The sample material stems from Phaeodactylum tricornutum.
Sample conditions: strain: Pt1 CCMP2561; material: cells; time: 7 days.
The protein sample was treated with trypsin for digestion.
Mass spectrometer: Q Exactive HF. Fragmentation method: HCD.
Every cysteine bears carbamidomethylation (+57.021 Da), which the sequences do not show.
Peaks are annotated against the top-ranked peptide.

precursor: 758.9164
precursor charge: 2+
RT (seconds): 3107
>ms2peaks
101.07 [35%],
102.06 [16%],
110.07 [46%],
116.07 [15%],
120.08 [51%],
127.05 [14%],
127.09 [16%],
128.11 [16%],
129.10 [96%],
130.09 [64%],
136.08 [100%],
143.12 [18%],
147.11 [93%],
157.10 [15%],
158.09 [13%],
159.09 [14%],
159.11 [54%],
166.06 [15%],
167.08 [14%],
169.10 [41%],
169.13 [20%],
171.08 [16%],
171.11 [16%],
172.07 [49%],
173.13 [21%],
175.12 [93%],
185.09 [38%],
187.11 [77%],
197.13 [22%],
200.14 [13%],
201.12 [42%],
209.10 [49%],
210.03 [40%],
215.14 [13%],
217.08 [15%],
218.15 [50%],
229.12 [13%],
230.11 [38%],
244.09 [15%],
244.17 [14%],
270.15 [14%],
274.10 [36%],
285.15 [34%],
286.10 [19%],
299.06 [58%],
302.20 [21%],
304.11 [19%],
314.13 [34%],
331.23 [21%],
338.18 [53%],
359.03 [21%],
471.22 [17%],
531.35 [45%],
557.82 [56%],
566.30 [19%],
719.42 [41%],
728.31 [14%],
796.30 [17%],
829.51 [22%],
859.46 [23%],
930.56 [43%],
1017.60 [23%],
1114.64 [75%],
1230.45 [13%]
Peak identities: {"101.07": "immonium Q", "129.10": "y(1)-H2O", "130.09": "y(1)-NH3", "147.11": "y(1)", "159.11": "a(2)", "169.10": "b(2)-H2O", "187.11": "b(2)", "201.12": "y(2)-NH3", "218.15": "y(2)", "270.15": "b(3)-H2O", "286.10": "internal STD-H2O", "304.11": "internal STD", "314.13": "internal TDP", "331.23": "y(3)", "471.22": "internal PSTGQ", "531.35": "y(5)", "557.82": "y(11)^2", "829.51": "y(8)", "930.56": "y(9)", "1017.60": "y(10)", "1114.64": "y(11)"}
Peptide call: VSTDPSTGQISLLAK
Chance of being right: 99%
Modifications: none
Monoisotopic mass: 1515.8144 Da
Error: +2.5 ppm
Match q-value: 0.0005
From protein: Uncharacterized protein (PTTT1_LOCUS14820, A0A8J9S2K5)
Location: 121-135
Protein's organism: Phaeodactylum tricornutum
Observed mass: 1515.818 Da
Residues the ladder does not order: V1-S2, T3-D4, G8-I10, S11-L12